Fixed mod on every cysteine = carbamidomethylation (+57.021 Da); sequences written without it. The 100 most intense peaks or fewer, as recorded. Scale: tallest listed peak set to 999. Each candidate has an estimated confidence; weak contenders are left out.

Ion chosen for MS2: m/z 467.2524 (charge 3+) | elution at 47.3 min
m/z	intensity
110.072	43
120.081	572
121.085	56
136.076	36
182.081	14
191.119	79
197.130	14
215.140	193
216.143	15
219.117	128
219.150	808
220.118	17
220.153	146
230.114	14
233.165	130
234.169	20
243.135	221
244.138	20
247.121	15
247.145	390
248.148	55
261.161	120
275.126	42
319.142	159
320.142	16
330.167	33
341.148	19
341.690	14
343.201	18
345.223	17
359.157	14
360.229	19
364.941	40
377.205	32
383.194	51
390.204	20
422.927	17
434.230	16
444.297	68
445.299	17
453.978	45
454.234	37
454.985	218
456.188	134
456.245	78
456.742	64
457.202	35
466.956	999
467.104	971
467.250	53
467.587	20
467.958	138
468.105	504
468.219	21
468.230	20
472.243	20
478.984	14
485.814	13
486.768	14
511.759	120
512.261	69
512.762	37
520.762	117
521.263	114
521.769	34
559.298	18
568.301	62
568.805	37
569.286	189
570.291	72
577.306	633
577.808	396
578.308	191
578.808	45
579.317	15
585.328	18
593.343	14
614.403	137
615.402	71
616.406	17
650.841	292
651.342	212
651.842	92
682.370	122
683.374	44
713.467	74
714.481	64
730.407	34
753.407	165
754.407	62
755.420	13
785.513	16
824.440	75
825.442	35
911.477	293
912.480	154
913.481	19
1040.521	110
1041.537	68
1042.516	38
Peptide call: VFLESAALIHHY
Confidence: high, 99%
Formula: C67H98N16O17
Calculated mass: 1398.7296 Da
Share of listed intensity explained: 62%
Cleavages seen: 10 of 11
Organism: Homo sapiens
Neutral mass: 1398.735 Da
Stretches of unproven order: I9-H10
Peak assignments:
110.072 Imm-H
120.081 Imm-F
121.085 Imm-F iso1
136.076 Imm-Y
182.081 y1
215.140 LE-CO internal
216.143 LE-CO internal iso1
219.150 a2
220.153 a2 iso1
230.114 SAA internal
233.165 FL-CO internal
234.169 FL-CO internal iso1
243.135 LE internal
244.138 LE internal iso1
247.145 b2
248.148 b2 iso1
261.161 FL internal
275.126 HH internal
319.142 y2
320.142 y2 iso1
330.167 LES internal
341.690 y5++
343.201 SAAL internal
359.157 ESAA internal
360.229 b3
377.205 y6++
390.204 FLE internal
434.230 y11+++
456.245 y8++
467.250 precursor+++
467.587 precursor+++ iso1
511.759 y9-H2O++
512.261 y9-H2O++ iso1
512.762 y9-H2O++ iso2
520.762 y9++
521.263 y9++ iso1
521.769 y9++ iso2
568.301 y10-H2O++
568.805 y10-H2O++ iso1
569.286 y4
570.291 y4 iso1
577.306 y10++
577.808 y10++ iso1
578.308 y10++ iso2
578.808 y10++ iso3
650.841 y11++
651.342 y11++ iso1
651.842 y11++ iso2
682.370 y5
683.374 y5 iso1
753.407 y6
754.407 y6 iso1
824.440 y7
825.442 y7 iso1
911.477 y8
912.480 y8 iso1
913.481 y8 iso2
1040.521 y9

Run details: The sample is from Homo sapiens. Ion dissociation was performed by HCD.